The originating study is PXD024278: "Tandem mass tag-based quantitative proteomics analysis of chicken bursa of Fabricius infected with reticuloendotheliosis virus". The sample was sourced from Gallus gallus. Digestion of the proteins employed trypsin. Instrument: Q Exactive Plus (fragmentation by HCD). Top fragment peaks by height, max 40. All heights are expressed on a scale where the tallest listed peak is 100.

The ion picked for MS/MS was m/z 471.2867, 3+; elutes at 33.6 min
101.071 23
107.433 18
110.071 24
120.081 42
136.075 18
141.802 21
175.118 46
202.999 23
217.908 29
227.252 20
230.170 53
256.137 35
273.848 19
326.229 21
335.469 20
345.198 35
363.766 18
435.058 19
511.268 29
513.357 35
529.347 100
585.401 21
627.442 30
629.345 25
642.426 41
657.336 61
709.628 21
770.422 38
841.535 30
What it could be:
#1 [TMT6plex]-DPSQLIGALIR (firm, 99%)
Modified residues: a TMT 6/10/11-plex tag on the N-terminus
Formula: C60[13C]4H111N16[15N]O18
Precursor mass error: -1.0 ppm
Intensity explained: 49%
Backbone bonds with an ion: 5 of 10
Species: Gallus gallus
Fragment annotation:
101.071 23 Imm-Q
107.433 18 ?
110.071 24 ?
120.081 42 ?
136.075 18 ?
141.802 21 ?
175.118 46 y1
202.999 23 ?
217.908 29 ?
227.252 20 ?
230.170 53 intact tag
256.137 35 ?
273.848 19 ?
326.229 21 ?
335.469 20 ?
345.198 35 b1
363.766 18 ?
435.058 19 ?
511.268 29 b3-H2O
513.357 35 ?
529.347 100 y5
585.401 21 ?
627.442 30 ?
629.345 25 a4
642.426 41 y6
657.336 61 b4
709.628 21 ?
770.422 38 b5
841.535 30 ?